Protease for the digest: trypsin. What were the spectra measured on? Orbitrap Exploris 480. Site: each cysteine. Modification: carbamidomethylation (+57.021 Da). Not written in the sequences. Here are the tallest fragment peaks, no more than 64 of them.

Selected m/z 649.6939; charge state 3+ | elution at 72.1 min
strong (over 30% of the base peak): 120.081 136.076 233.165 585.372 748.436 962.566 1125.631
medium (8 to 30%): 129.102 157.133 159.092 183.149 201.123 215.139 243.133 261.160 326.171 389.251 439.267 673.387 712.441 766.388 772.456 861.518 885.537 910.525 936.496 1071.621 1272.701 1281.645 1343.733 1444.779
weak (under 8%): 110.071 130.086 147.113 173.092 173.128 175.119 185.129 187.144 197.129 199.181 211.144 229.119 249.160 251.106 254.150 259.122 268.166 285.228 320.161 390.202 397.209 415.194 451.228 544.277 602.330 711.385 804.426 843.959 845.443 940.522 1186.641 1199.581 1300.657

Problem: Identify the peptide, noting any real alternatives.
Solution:
1) FLELTAFYTLYPVNKK: 99%

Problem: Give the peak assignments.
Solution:
120.081	imm F
585.372	y5
233.165	a2
962.566	y8
748.436	y6
1125.631	y9
136.076	imm Y
1272.701	y10
261.160	b2
215.139	LT internal
861.518	y7
1444.779	y12
129.102	y1-18
1343.733	y11
243.133	LE internal
439.267	PVNK internal
389.251	y3
390.202	b3
147.113	y1
197.129	PV internal
804.426	b7-18
320.161	TAF internal
187.144	LT-28 internal
130.086	y1-17
173.092	TA internal
843.959	y14(2+)